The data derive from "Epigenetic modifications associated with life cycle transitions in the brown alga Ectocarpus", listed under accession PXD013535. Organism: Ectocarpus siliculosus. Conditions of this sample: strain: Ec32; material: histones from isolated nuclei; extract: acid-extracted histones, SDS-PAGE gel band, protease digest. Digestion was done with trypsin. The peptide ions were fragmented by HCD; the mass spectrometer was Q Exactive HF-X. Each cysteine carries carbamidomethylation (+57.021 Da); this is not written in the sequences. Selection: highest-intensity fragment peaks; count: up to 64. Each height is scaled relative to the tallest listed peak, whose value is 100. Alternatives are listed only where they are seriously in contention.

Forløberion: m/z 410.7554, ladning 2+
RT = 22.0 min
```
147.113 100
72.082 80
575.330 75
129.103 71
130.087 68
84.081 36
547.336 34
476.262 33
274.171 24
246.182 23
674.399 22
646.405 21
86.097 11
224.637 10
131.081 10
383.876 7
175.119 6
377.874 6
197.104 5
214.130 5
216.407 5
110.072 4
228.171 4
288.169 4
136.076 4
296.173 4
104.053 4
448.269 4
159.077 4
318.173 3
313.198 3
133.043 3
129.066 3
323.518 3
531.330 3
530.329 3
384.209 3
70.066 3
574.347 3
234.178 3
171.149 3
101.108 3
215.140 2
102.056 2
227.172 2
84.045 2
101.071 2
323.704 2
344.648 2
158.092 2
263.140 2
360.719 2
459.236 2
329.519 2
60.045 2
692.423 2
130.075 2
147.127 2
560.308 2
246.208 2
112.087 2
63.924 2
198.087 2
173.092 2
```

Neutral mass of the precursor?
In daltons, 819.496, from (m/z − 1.00728) × 2.

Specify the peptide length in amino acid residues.
Peptide length = 7 residues.

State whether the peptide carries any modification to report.
Modifications to report: none.

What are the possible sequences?
GRVYVVK, probability 90%

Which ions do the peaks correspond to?
147.113 = y1+; 246.182 = y2+; 214.130 = b2+; 313.198 = b3+; 476.262 = b4+; 575.330 = b5+; 288.169 = b5++; 674.399 = b6+; 129.103 = y1-H2O+; 130.087 = y1-NH3+; 228.171 = y2-H2O+; 197.104 = b2-NH3+; 296.173 = b3-NH3+; 459.236 = b4-NH3+; 448.269 = a4+; 547.336 = a5+; 646.405 = a6+; 263.140 = int VY; 72.082 = imm. V; 84.081 = imm. K-NH3; 101.108 = imm. K; 112.087 = imm. R-NH3; 136.076 = imm. Y

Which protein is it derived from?
Alkaline phosphatase (Esi_0016_0048, D7FLI4), residues 87 to 93.